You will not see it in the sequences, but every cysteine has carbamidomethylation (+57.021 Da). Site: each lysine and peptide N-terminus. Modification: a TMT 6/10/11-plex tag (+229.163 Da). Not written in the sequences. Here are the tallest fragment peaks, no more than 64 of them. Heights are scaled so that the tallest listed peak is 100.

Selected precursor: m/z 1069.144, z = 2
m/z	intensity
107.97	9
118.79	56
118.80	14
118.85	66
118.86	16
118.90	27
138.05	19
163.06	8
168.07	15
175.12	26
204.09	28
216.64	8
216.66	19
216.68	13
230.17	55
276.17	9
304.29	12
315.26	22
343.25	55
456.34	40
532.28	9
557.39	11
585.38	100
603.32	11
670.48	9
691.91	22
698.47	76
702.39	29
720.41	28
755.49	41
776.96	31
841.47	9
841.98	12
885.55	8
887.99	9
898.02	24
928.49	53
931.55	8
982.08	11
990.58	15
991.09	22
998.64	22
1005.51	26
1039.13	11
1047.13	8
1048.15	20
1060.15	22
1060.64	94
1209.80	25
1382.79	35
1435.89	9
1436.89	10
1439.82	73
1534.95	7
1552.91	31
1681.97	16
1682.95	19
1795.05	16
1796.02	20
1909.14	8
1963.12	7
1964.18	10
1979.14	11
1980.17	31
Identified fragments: 175.12: y1 +R; 276.17: y2 +T; 532.28: y4 +QQ; 603.32: y5 +A; 702.39: y6 +V; 928.49: y8 +PE; 1382.79: y10 +PK; 691.91: y10(2+); 1439.82: y11 +G; 720.41: y11(2+); 1552.91: y12 +L; 776.96: y12(2+); 841.47: y13(2+) +E; 1795.05: y14 +L; 898.02: y14(2+); 343.25: b1 +L; 456.34: b2 +L; 585.38: b3 +E; 698.47: b4 +L; 755.49: b5 +G; 1209.80: b7 +PK; 1435.89: b9 +PE; 1534.95: b10 +V; 931.55: b13(2+) +AQQ; 982.08: b14(2+) +T; 315.26: a1; 557.39: a3; 670.48: a4; 1060.15: parent-H2O(2+); 1060.64: parent-NH3(2+); 230.17: tag ion; 841.98: y13(2+) 13C; 1436.89: b9 13C
First choice: LLELGPKPEVAQQTR, probability 0.99
Chemical formula: C90[13C]8H167N23[15N]2O27 | Calculated mass: 2136.2672 Da | Bonds covered: 11 of 14 | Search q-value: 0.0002 | Protein: Coatomer subunit alpha (Copa, G3V6T1) | Location: 1131-1145 | Measured neutral mass: 2136.273 Da

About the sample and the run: Taxonomy: Rattus norvegicus. Recorded for this sample: material: adenohypophysis; multiplexed conditions: negative control and GnRH (gonadorelin) treated. Digestion was done with trypsin. Spectra from Q Exactive HF, fragmentation method HCD.